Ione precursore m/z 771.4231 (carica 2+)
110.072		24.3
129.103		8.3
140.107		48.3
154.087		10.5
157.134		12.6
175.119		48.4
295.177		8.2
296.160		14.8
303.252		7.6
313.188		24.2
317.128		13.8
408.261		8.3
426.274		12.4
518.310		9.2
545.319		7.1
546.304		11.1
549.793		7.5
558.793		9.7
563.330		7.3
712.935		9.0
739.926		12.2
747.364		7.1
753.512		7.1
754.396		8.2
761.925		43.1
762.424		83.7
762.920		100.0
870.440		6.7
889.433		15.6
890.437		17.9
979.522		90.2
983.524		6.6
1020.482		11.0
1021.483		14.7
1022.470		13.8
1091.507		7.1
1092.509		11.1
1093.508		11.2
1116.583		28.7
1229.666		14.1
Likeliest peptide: QK[+56.0262]IHPTSVISGYR
ID confidence: tentative
Ions assigned: 110.072 = immonium H, 175.119 = y1, 295.177 = b2-H2O, 296.160 = b2-NH3, 313.188 = b2, 408.261 = b3-H2O, 426.274 = b3, 545.319 = b4-H2O, 546.304 = b4-NH3, 549.793 = y10-H2O 2+, 558.793 = y10 2+, 563.330 = b4, 762.424 = p-H2O 2+, 762.920 = p-NH3 2+, 979.522 = y9, 1116.583 = y10, 1229.666 = y11

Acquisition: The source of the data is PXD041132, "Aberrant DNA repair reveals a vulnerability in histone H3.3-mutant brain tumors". The analysed material came from Homo sapiens. Experimental condition: strain: U2OS; material: cells (histone gel bands from total extract). Proteolysis: trypsin. Acquisition details: instrument Q Exactive HF, fragmentation HCD.